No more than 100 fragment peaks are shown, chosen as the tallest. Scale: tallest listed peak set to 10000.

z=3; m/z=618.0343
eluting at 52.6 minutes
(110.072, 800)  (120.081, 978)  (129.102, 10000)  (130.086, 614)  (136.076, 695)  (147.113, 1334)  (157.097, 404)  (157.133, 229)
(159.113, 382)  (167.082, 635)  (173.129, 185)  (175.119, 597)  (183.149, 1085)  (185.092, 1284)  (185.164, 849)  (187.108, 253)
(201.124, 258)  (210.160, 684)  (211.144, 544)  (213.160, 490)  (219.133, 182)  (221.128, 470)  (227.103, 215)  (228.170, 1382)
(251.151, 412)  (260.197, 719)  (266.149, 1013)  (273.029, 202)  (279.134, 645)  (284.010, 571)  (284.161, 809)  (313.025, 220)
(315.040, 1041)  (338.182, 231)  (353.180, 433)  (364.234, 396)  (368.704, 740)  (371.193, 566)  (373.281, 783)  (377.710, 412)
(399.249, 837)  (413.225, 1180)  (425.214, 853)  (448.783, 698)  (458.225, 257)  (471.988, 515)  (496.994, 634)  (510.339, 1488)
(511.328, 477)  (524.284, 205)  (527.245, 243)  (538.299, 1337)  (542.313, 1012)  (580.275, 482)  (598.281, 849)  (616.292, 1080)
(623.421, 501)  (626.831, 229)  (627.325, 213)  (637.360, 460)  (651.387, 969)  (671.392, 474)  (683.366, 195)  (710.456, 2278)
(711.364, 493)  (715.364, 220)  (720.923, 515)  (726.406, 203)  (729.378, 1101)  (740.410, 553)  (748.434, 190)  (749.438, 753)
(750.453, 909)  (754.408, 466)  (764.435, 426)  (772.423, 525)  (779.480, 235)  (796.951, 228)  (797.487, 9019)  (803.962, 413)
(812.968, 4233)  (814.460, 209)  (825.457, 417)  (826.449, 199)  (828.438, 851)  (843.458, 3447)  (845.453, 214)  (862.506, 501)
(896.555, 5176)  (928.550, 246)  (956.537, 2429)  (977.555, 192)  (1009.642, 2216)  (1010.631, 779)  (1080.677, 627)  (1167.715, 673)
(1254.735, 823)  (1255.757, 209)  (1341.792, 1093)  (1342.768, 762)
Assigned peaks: 110.072 = imm. H | 129.102 = y1-H2O | 130.086 = y1-NH3 | 147.113 = y1 | 157.097 = int. PS-CO | 159.113 = int. SV-CO | 167.082 = int. PS-H2O | 173.129 = int. SL-CO | 185.092 = int. PS | 185.164 = int. LV-CO | 187.108 = int. SV | 201.124 = int. SL | 210.160 = b2-H2O | 211.144 = b2-NH3 | 213.160 = int. LV | 228.170 = b2 | 251.151 = int. LH | 260.197 = y2 | 266.149 = int. VPS-H2O | 284.161 = int. VPS | 338.182 = int. SLH | 364.234 = int. LHL | 371.193 = int. PSVS | 373.281 = y3 | 377.710 = b8-H2O++ | 399.249 = y7++ | 413.225 = b9-H2O++ | 425.214 = int. SSLH | 448.783 = y8++ | 458.225 = int. PSVSS | 510.339 = y4 | 511.328 = b5 | 542.313 = y16+++ | 623.421 = y5 | 671.392 = y13++ | 710.456 = y6 | 720.923 = y14++ | 740.410 = b15++ | 754.408 = b8-H2O | 764.435 = y15++ | 772.423 = b8 | 779.480 = y7-H2O | 796.951 = b16++ | 797.487 = y7 | 803.962 = y16-H2O++ | 812.968 = y16++ | 825.457 = b9-H2O | 843.458 = b9 | 862.506 = y17++ | 896.555 = y8 | 928.550 = a10 | 956.537 = b10 | 1009.642 = y9 | 1080.677 = y10 | 1167.715 = y11 | 1254.735 = y12 | 1341.792 = y13 | 1342.768 = b14
Sequence: KVPSVSSSALVSSLHLLK
Est. probability: 0.99
Modified residues: none | Error: -1.0 ppm | Organism: Homo sapiens | Measured neutral mass: 1851.081 Da | Order not shown by the fragments: none

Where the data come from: Biological source: Homo sapiens. The peptide ions were fragmented by HCD.